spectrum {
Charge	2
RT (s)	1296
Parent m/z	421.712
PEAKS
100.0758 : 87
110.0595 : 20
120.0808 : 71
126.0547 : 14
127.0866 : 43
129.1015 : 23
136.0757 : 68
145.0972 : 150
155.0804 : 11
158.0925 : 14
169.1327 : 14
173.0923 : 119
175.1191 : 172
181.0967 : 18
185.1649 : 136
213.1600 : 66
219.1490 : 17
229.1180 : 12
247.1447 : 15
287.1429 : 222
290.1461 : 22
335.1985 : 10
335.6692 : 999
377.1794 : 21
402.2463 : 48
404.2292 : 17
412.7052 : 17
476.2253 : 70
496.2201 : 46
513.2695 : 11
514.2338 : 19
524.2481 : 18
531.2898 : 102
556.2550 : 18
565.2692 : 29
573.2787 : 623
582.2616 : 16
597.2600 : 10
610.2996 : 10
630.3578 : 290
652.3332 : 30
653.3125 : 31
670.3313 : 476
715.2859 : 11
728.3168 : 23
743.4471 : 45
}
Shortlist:
  ATPPWDR	99%
Modifications: none
Theoretical neutral mass: 841.4083 Da
Intensity explained: 69%
Backbone bonds with an ion: 5 of 6
Source protein: Na(+)-translocating NADH-quinone reductase subunit F (nqrF, F0RB60)
Species: Cellulophaga lytica
Measured neutral mass: 841.409 Da
Ion assignments: 175.1191 y1+ | 290.1461 y2+ | 476.2253 y3+ | 573.2787 y4+ | 287.1429 y4++ | 670.3313 y5+ | 335.6692 y5++ | 173.0923 b2+ | 158.0925 y1-NH3+ | 556.2550 y4-NH3+ | 155.0804 b2-H2O+ | 145.0972 a2+ | 412.7052 precursor-H2O++ | 496.2201 internal-PPWD

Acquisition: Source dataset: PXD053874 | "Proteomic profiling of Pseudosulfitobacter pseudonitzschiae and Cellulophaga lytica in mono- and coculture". The study's record names Cellulophaga lytica and Pseudosulfitobacter pseudonitzschiae. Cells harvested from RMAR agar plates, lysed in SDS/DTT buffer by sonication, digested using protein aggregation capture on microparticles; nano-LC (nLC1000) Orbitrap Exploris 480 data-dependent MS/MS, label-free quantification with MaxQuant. Cleavage enzyme: trypsin. Spectra were acquired by HCD fragmentation; the instrument was Orbitrap Exploris 480.